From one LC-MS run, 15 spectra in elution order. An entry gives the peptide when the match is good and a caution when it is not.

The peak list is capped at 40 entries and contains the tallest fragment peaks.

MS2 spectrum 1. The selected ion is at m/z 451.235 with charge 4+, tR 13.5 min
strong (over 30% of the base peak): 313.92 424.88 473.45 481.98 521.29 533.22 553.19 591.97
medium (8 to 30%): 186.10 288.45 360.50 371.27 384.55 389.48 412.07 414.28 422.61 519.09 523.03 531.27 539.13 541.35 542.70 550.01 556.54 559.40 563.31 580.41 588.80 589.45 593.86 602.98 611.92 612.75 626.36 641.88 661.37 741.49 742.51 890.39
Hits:
1. KD[-18.0106]GTHVVENVDATHIGK 0.50
2. KDGT[-18.0106]HVVENVDATHIGK 0.25
3. KDGTHVVE[-18.0106]NVDATHIGK 0.10
4. another sequence or form 0.15
The peaks do not settle the modification site.
Observed mass: 1800.911 Da
Peak identities under the best match:
626.36 → y6
313.92 → y6 2+
741.49 → y7
371.27 → y7 2+
542.70 → y10 2+
591.97 → y11 2+
521.29 → b5
360.50 → b7 2+
424.88 → b8 2+
481.98 → b9 2+
531.27 → b10 2+
588.80 → b11 2+
186.10 → y2-H2O
742.51 → y7 iso1

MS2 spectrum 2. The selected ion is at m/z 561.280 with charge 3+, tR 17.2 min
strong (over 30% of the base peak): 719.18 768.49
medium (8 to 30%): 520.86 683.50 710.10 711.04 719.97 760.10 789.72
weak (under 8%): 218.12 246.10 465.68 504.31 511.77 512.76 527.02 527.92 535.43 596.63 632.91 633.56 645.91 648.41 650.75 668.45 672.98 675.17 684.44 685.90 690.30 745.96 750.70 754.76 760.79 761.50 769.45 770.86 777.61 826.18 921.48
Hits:
1. NMATRPYSIHAHGVQ 0.99
Observed mass: 1680.818 Da
Peak identities:
648.41 → y6
761.50 → y7
632.91 → y11 2+
683.50 → y12 2+
921.48 → b8
690.30 → b12 2+
768.49 → b14 2+
218.12 → a2
710.10 → b13-H2O 2+ or y13-H2O 2+
719.18 → y13 2+ or b13 2+

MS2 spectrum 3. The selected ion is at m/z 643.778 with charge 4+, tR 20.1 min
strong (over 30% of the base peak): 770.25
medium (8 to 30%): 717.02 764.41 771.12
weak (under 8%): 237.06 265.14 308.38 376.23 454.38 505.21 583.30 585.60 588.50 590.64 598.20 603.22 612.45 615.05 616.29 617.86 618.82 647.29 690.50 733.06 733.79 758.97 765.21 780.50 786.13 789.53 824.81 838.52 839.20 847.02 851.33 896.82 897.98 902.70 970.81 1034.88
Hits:
1. TYC[+57.0215]SEPEKVDKD[-18.0106]NEDFQESNR 0.30
2. TYC[+57.0215]SEPEKVD[-18.0106]KDNEDFQESNR 0.25
3. TYC[+57.0215]SEPEKVDKDNED[-18.0106]FQESNR 0.10
4. TYC[+57.0215]SEPEKVDKDNE[-18.0106]DFQESNR 0.05
5. another sequence or form 0.30
The peaks do not settle the modification site.
Observed mass: 2571.083 Da
Peak identities under the best match:
505.21 → y4
717.02 → y18 3+
770.25 → y19 3+
237.06 → a2
764.41 → y19-H2O 3+ or y19-NH3 3+

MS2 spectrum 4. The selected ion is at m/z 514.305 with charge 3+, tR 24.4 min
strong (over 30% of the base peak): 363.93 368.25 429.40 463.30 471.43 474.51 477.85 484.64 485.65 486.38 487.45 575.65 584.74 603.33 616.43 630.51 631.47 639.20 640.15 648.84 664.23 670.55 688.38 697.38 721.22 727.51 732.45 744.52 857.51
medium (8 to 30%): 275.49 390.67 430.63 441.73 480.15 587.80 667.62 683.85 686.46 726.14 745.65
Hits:
1. LADGLQKMVPLLNK picked at isotope +1 0.60
2. KKVEAQLQELQVK 0.10
3. another sequence or form 0.30
Different peptides fit this precursor.
Observed mass: 1539.893 Da (M+1 peak)
Peak identities under the best match:
363.93 → b7 2+
857.51 → b8
429.40 → b8 2+
697.38 → b13 2+

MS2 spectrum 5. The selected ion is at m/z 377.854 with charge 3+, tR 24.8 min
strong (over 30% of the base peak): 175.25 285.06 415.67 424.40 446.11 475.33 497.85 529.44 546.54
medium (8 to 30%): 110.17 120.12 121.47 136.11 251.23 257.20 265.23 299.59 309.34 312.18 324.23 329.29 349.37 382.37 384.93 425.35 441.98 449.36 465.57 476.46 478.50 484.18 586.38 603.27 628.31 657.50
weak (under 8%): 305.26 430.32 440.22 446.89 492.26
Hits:
1. HFPFQYHR 0.99
Observed mass: 1130.540 Da
Peak identities:
175.25 → y1
312.18 → y2
475.33 → y3
603.27 → y4
251.23 → y5 3+
424.40 → y6 2+
497.85 → y7 2+
285.06 → b2
382.37 → b3
529.44 → b4
265.23 → b4 2+
657.50 → b5
329.29 → b5 2+
257.20 → a2
110.17 → immonium H
120.12 → immonium F
136.11 → immonium Y
476.46 → y3 iso1

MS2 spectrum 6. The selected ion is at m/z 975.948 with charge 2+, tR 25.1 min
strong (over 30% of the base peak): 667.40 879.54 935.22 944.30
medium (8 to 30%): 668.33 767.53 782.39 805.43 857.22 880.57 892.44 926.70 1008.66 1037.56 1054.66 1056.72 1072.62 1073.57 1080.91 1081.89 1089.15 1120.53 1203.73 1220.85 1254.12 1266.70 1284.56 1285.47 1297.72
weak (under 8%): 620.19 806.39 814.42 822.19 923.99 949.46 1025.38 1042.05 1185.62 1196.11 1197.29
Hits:
1. HTASAWLM[+15.9949]SAPN[+0.9840]SGPHNR 0.85
2. HTASAWLM[+15.9949]SAPNSGPHN[+0.9840]R 0.05
The peaks do not settle the modification site.
Observed mass: 1949.881 Da
Peak identities under the best match:
667.40 → y6
782.39 → y7
879.54 → y8
1037.56 → y10
1297.72 → y12
857.22 → y16 2+
767.53 → b7
1072.62 → b10
1284.56 → b12
1266.70 → b12-H2O
668.33 → y6 iso1
880.57 → y8 iso1
1073.57 → b10 iso1
1285.47 → b12 iso1

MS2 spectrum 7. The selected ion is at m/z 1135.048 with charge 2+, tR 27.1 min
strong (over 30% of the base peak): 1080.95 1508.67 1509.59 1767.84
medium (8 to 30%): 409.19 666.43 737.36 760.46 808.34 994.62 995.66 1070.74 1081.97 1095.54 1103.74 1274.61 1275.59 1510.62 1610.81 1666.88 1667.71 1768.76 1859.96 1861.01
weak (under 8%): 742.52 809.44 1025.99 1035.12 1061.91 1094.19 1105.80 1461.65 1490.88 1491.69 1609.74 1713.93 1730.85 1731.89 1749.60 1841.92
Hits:
1. KATTVTGTPC[+57.0215]QEWAAQEPHR picked at isotope +1 0.99
Observed mass: 2268.081 Da (M+1 peak)
Peak identities:
409.19 → y3
666.43 → y5
737.36 → y6
808.34 → y7
994.62 → y8
1508.67 → y12
1609.74 → y13
1666.88 → y14
1767.84 → y15
1035.12 → y18 2+
1070.74 → y19 2+
760.46 → b8
1274.61 → b12
1730.85 → b16
1859.96 → b17
1490.88 → y12-H2O
1491.69 → y12-NH3
1025.99 → y18-H2O 2+
742.52 → b8-H2O
1713.93 → b16-NH3
1841.92 → b17-H2O
809.44 → y7 iso1
995.66 → y8 iso1
1275.59 → b12 iso1
1509.59 → y12 iso1
1667.71 → y14 iso1
1731.89 → b16 iso1
1768.76 → y15 iso1
1861.01 → b17 iso1

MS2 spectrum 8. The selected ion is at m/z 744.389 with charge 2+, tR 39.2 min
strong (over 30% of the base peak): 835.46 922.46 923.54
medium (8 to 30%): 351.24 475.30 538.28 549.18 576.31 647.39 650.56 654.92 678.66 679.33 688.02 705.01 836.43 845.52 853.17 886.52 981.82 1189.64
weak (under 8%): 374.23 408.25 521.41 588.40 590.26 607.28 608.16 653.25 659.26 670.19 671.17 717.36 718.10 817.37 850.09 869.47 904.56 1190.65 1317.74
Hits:
1. IGQD[-18.0106]GISTSATTNLK 0.85
2. another sequence or form 0.15
Observed mass: 1486.763 Da
Peak identities:
374.23 → y3
475.30 → y4
576.31 → y5
647.39 → y6
835.46 → y8
922.46 → y9
1189.64 → y12
1317.74 → y13
659.26 → y13 2+
688.02 → y14 2+
653.25 → b7
717.36 → y7-NH3
817.37 → y8-H2O
904.56 → y9-H2O
650.56 → y13-H2O 2+
549.18 → b6-NH3
538.28 → a6
836.43 → y8 iso1
923.54 → y9 iso1
1190.65 → y12 iso1

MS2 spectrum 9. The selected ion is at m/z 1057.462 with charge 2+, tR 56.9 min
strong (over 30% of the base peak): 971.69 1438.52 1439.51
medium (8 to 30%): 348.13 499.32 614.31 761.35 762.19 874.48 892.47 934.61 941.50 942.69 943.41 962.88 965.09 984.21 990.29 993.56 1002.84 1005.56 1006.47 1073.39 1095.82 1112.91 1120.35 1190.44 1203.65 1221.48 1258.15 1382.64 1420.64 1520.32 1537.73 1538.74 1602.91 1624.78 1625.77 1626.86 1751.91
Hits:
1. GNGPYSVGC[+57.0215]TDLMFDHTNK picked at isotope +1 0.99
Observed mass: 2112.909 Da (M+1 peak)
Peak identities:
499.32 → y4
614.31 → y5
761.35 → y6
1005.56 → y8
1120.35 → y9
1438.52 → y12
1537.73 → y13
1624.78 → y14
943.41 → y16 2+
971.69 → y17 2+
993.56 → b10
1751.91 → b16
984.21 → b18 2+
1420.64 → y12-H2O
874.48 → b9-H2O or y7-H2O
892.47 → y7 or b9
1203.65 → b12-H2O or y10-H2O
1221.48 → b12 or y10
762.19 → y6 iso1
1006.47 → y8 iso1
1439.51 → y12 iso1
1538.74 → y13 iso1
1625.77 → y14 iso1

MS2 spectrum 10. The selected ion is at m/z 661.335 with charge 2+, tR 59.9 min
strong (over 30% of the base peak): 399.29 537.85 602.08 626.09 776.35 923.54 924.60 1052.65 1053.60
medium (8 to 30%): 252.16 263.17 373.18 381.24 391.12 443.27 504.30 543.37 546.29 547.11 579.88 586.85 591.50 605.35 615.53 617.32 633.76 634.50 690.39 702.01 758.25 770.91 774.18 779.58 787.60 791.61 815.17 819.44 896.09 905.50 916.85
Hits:
1. [+27.9949]-LKEFGNTLEDK 0.85
2. another sequence or form 0.15
Observed mass: 1320.655 Da
Peak identities:
391.12 → y3
504.30 → y4
605.35 → y5
776.35 → y7
923.54 → y8
1052.65 → y9
399.29 → b3
546.29 → b4
373.18 → y3-H2O
905.50 → y8-H2O
252.16 → b2-H2O
381.24 → b3-H2O
1053.60 → y9 iso1

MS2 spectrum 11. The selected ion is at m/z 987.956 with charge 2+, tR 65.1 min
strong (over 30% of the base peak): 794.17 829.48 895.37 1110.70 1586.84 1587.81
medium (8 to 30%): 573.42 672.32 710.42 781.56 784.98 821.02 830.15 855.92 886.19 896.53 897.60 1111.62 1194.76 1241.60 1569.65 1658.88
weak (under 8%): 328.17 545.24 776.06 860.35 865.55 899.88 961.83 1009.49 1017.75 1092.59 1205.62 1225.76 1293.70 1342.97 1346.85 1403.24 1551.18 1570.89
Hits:
1. SVMAPFTMTIDAHTN[-17.0265]GNGK 0.35
2. SVMAPFTMTIDAHTNGN[-17.0265]GK 0.35
3. another sequence or form 0.30
The peaks do not settle the modification site.
Observed mass: 1973.897 Da
Peak identities under the best match:
573.42 → y6
710.42 → y7
781.56 → y8
896.53 → y9
1009.49 → y10
1110.70 → y11
1241.60 → y12
1586.84 → y15
794.17 → y15 2+
895.37 → y17 2+
865.55 → b8
1194.76 → b11
1092.59 → y11-H2O
784.98 → y15-H2O 2+
886.19 → y17-H2O 2+
829.48 → y16 2+ or b16 2+
897.60 → y9 iso1
1111.62 → y11 iso1
1587.81 → y15 iso1

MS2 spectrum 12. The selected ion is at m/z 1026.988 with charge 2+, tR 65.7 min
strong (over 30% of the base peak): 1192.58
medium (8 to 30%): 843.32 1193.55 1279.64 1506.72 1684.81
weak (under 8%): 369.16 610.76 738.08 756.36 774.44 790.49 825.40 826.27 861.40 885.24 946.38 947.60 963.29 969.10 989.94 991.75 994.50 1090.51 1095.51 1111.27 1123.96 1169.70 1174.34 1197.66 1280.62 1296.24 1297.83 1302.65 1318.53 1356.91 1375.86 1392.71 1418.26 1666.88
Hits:
1. SEGSSVNLSPPLEQC[+57.0215]VPD[-18.0106]R 0.35
2. another sequence or form 0.65
Observed mass: 2051.961 Da
Peak identities:
369.16 → y3
1095.51 → y9
1192.58 → y10
1279.64 → y11
1392.71 → y12
1506.72 → y13
774.44 → b8
861.40 → b9
1297.83 → b13
1684.81 → b16
843.32 → b9-H2O
1666.88 → b16-H2O
1193.55 → y10 iso1

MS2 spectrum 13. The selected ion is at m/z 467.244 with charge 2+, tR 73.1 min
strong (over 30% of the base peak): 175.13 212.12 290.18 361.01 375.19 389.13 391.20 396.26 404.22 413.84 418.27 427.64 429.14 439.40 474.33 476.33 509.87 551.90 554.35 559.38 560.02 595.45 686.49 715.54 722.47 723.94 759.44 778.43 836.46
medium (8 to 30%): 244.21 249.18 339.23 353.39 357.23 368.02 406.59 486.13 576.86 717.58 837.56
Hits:
1. PNYVVADR 0.99
Observed mass: 932.473 Da
Peak identities:
175.13 → y1
290.18 → y2
559.38 → y5
722.47 → y6
836.46 → y7
212.12 → b2
375.19 → b3
474.33 → b4
759.44 → b7
357.23 → b3-H2O
837.56 → y7 iso1

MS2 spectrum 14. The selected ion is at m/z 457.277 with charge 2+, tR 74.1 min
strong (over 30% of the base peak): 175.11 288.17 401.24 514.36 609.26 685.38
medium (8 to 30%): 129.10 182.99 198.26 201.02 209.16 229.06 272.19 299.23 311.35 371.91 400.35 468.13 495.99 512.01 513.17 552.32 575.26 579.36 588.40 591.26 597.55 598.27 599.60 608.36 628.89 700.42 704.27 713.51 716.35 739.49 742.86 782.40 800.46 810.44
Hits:
1. LDGNLIIR 0.99
Observed mass: 912.539 Da
Peak identities:
175.11 → y1
288.17 → y2
401.24 → y3
514.36 → y4
685.38 → y6
800.46 → y7
229.06 → b2
513.17 → b5
739.49 → b7
782.40 → y7-H2O
608.36 → b6-H2O
609.26 → b6-NH3
201.02 → a2

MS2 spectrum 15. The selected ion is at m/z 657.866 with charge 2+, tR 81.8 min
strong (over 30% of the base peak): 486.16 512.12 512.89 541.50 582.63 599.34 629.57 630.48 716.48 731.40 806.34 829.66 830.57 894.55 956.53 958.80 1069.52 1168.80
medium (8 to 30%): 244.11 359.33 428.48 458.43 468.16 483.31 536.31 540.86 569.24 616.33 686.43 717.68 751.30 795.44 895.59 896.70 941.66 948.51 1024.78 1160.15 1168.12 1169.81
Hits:
1. [+27.9949]-NTLELSNGVIVK 0.85
2. another sequence or form 0.15
Observed mass: 1313.717 Da
Peak identities:
359.33 → y3
458.43 → y4
629.57 → y6
716.48 → y7
829.66 → y8
958.80 → y9
536.31 → y10 2+
244.11 → b2
486.16 → b4
599.34 → b5
686.43 → b6
956.53 → b9
1069.52 → b10
1168.80 → b11
941.66 → y9-NH3
468.16 → b4-H2O
1169.81 → b11 iso1

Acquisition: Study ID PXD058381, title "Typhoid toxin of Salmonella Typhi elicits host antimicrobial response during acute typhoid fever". Organism: Homo sapiens. Plasma immunodepleted of 14 abundant proteins (MARS-14), acetone precipitated, S-Trap trypsin digestion; nanoLC (125 min gradient, C18) on Orbitrap Elite, label-free quantification with MaxQuant. Recorded for this sample: material: blood plasma, immunodepleted of 14 abundant proteins. Proteins were proteolysed with trypsin. These are CID spectra acquired on LTQ Orbitrap Elite. MS2 resolution: low (0.5 m/z tolerance).